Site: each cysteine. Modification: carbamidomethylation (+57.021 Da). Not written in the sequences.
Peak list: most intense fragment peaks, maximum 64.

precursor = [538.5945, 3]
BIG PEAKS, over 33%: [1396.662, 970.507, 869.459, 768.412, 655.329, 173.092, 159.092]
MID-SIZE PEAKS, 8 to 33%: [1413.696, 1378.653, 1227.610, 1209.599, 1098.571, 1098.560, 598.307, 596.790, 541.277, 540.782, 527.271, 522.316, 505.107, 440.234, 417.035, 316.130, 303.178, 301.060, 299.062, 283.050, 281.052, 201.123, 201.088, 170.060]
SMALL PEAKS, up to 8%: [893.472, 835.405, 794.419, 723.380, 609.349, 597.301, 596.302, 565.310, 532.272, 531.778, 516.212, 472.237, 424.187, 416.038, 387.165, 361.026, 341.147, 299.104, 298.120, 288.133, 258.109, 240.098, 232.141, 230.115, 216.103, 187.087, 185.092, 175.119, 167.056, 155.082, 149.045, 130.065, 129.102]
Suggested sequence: AEWEQTTLGASHAGR
Est. probability: 99%
Modified residues: none; Precursor mass error: +1.4 ppm; Matched intensity: 69%; Backbone bonds with an ion: 13 of 14; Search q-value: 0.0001; Source protein: Structural maintenance of chromosomes protein (LOC113502179, A0A7E5WFC3); Protein positions: 360-374; Measured neutral mass: 1612.762 Da
Labelled peaks: 159.092 -> imm(W); 173.092 -> a2; 175.119 -> y1; 201.088 -> b2; 230.115 -> int. QT; 232.141 -> y2; 240.098 -> int. EQ-18; 258.109 -> int. EQ; 288.133 -> int. EW-28; 298.120 -> int. EW-18; 303.178 -> y3; 316.130 -> int. EW; 387.165 -> b3; 440.234 -> y4; 516.212 -> b4; 527.271 -> y5; 540.782 -> y11-18^2; 541.277 -> y11-17^2; 598.307 -> y6; 655.329 -> y7; 768.412 -> y8; 869.459 -> y9; 970.507 -> y10; 1098.560 -> y11; 1209.599 -> y12-18; 1227.610 -> y12; 1396.662 -> y13-17; 1413.696 -> y13

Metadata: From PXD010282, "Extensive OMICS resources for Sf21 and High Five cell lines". Species in the dataset: Spodoptera frugiperda and Trichoplusia ni. Conditions of this sample: strain: High Five; material: cells; extract: tryptic peptides, high pH reversed-phase prefractionated; method: MaxQuant Andromeda peak list, HCD FTMS. Enzyme: trypsin. The peak lists were processed by MaxQuant, which moves fragments of known charge to their 1+ m/z.